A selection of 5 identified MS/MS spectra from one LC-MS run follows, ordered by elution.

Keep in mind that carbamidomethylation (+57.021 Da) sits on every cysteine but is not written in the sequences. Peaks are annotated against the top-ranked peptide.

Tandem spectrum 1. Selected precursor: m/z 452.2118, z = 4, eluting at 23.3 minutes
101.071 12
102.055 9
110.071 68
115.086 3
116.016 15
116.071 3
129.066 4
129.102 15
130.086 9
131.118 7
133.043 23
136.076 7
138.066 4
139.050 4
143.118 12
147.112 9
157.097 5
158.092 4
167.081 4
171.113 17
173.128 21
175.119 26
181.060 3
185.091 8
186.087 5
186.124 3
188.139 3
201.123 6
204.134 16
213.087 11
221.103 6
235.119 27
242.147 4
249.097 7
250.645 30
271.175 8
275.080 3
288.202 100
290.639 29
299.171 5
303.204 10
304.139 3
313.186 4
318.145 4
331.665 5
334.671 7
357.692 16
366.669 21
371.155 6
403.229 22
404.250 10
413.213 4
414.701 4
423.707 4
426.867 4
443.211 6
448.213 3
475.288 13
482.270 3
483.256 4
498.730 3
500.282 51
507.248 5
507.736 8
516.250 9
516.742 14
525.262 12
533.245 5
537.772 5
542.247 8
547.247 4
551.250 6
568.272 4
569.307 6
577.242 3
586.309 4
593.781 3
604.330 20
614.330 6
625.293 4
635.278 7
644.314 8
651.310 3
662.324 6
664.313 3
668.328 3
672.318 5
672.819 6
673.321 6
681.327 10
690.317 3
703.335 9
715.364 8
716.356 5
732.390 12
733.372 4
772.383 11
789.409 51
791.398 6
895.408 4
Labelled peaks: 175.119 (y1+) | 288.202 (y2+) | 403.229 (y3+) | 500.282 (y4+) | 250.645 (y4++) | 614.330 (y5+) | 235.119 (b2+) | 662.324 (b6+) | 331.665 (b6++) | 423.707 (b8++) | 516.742 (b10++) | 158.092 (y1-NH3+) | 271.175 (y2-NH3+) | 482.270 (y4-H2O+) | 483.256 (y4-NH3+) | 304.139 (b3-H2O+) | 644.314 (b6-H2O+) | 414.701 (b8-H2O++) | 443.211 (b9-H2O++) | 507.736 (b10-H2O++) | 313.186 (internal-PSK) | 371.155 (internal-PSGE) | 102.055 (Imm-E) | 110.071 (Imm-H) | 133.043 (Imm-C(cam))
Sequences that fit: {"HPSKPDPSGECNPDLR": 0.99}
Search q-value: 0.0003
Protein's organism: Homo sapiens
Precursor neutral mass: 1804.818 Da
Likely interfering peptide: LGQEATVGK/2 at m/z 451.75, with 147.112 (y1+) | 171.113 (b2+) | 204.134 (y2+) | 299.171 (b3+) | 303.204 (y3+) | 404.250 (y4+) | 475.288 (y5+) | 604.330 (y6+) | 732.390 (y7+) | 789.409 (y8+)

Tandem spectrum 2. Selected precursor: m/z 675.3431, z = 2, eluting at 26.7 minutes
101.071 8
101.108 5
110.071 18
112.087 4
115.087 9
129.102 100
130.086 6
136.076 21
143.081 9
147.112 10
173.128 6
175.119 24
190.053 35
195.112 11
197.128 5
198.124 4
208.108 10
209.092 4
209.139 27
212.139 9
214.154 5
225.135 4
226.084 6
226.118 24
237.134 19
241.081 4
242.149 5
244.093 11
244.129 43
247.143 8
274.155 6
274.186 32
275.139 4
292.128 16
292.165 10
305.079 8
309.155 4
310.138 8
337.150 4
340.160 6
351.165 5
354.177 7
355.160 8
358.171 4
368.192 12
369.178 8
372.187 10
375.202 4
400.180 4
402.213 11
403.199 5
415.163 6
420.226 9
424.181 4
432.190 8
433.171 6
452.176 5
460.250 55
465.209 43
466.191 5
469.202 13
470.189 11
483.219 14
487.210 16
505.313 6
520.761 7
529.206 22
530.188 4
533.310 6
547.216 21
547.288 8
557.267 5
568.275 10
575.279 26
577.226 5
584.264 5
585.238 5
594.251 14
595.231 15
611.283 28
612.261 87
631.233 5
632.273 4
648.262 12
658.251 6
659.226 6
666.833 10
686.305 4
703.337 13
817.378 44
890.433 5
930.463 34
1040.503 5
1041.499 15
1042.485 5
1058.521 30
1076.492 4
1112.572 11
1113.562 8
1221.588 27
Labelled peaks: 175.119 (y1+) | 460.250 (y4+) | 1221.588 (y11+) | 611.283 (y11++) | 244.129 (b2+) | 575.279 (b5+) | 890.433 (b8+) | 226.118 (b2-H2O+) | 557.267 (b5-H2O+) | 101.108 (a1+) | 547.288 (a5+) | 666.833 (prec-NH3++) | 112.087 (Imm-R-NH3)
Sequences that fit: {"KDAM(+15.99)ITVDDGIR": 0.90}
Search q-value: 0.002
Protein's organism: Homo sapiens
Precursor neutral mass: 1348.672 Da

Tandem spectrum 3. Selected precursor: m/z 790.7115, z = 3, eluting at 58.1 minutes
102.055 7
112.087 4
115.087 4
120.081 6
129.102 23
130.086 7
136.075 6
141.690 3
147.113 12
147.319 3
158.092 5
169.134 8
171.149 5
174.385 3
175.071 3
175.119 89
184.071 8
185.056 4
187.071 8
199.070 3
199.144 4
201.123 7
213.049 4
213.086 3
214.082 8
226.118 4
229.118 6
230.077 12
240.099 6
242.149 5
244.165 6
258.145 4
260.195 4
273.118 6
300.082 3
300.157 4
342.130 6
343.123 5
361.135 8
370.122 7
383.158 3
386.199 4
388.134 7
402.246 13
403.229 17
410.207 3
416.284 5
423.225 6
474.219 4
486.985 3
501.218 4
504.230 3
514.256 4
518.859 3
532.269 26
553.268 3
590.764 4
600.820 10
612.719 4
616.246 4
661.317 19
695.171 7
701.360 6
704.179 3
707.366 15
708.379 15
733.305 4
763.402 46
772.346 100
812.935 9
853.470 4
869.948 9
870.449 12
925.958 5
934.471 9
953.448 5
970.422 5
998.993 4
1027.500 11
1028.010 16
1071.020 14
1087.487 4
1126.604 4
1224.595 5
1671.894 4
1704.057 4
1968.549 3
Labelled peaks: 175.119 (y1+) | 402.246 (y3+) | 701.360 (y6+) | 600.820 (y10++) | 763.402 (y13++) | 812.935 (y14++) | 869.948 (y15++) | 934.471 (y16++) | 998.993 (y17++) | 1027.500 (y18++) | 1071.020 (y19++) | 230.077 (b2+) | 158.092 (y1-NH3+) | 925.958 (y16-NH3++) | 213.049 (b2-NH3+) | 300.082 (b3-NH3+) | 102.055 (Imm-E) | 112.087 (Imm-R-NH3) | 870.449 (y15++ 13C) | 1028.010 (y18++ 13C)
Sequences that fit: {"NDSGEENVPLDLTREPSDNLR": 0.99}
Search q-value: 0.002
Protein's organism: Homo sapiens
Precursor neutral mass: 2369.113 Da

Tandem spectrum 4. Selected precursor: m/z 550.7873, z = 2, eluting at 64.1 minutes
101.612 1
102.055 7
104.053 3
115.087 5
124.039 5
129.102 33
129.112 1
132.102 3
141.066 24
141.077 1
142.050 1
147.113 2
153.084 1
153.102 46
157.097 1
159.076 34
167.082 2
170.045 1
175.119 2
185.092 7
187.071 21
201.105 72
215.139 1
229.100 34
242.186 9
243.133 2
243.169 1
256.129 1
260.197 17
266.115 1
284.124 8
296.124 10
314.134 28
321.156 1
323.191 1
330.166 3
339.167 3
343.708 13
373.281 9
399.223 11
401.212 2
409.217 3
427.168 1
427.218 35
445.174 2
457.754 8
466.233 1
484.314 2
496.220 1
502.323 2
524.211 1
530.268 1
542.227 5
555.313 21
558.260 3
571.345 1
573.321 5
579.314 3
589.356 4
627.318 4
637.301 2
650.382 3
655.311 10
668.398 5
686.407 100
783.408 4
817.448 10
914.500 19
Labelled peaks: 132.102 (y1+) | 260.197 (y2+) | 373.281 (y3+) | 502.323 (y4+) | 589.356 (y5+) | 686.407 (y6+) | 343.708 (y6++) | 817.448 (y7+) | 914.500 (y8+) | 457.754 (y8++) | 187.071 (b2+) | 284.124 (b3+) | 242.186 (y2-H2O+) | 243.169 (y2-NH3+) | 484.314 (y4-H2O+) | 571.345 (y5-H2O+) | 668.398 (y6-H2O+) | 266.115 (b3-H2O+) | 159.076 (a2+) | 256.129 (a3+) | 296.124 (internal-PSE-H2O) | 314.134 (internal-PSE) | 330.166 (internal-SEL) | 427.218 (internal-PSEL) | 445.174 (internal-MPSE) | 542.227 (internal-PMPSE) | 555.313 (internal-PSELK) | 655.311 (internal-PMPSEL) | 102.055 (Imm-E) | 104.053 (Imm-M)
Sequences that fit: {"GEPMPSELKL": 0.99}
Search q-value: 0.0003
Protein's organism: Homo sapiens
Precursor neutral mass: 1099.560 Da

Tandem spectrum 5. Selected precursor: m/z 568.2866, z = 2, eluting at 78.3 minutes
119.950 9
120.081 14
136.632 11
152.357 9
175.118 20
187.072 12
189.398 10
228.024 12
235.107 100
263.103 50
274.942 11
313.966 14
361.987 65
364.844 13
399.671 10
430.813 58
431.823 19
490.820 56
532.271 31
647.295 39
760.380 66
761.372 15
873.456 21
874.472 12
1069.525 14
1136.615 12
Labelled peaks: 175.118 (y1+) | 532.271 (y4+) | 647.295 (y5+) | 760.380 (y6+) | 873.456 (y7+) | 263.103 (b2+) | 235.107 (a2+) | 120.081 (Imm-F)
Sequences that fit: {"DFLLDIEDR": 0.99}
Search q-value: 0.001
Protein's organism: Homo sapiens
Precursor neutral mass: 1134.559 Da

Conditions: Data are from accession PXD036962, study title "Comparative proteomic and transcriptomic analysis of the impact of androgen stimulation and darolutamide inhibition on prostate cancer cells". The sample derives from Homo sapiens. Sample conditions: strain: VCaP; material: prostate cancer cell line. Peptides were produced with trypsin as the protease. Acquired on Q Exactive Plus with HCD.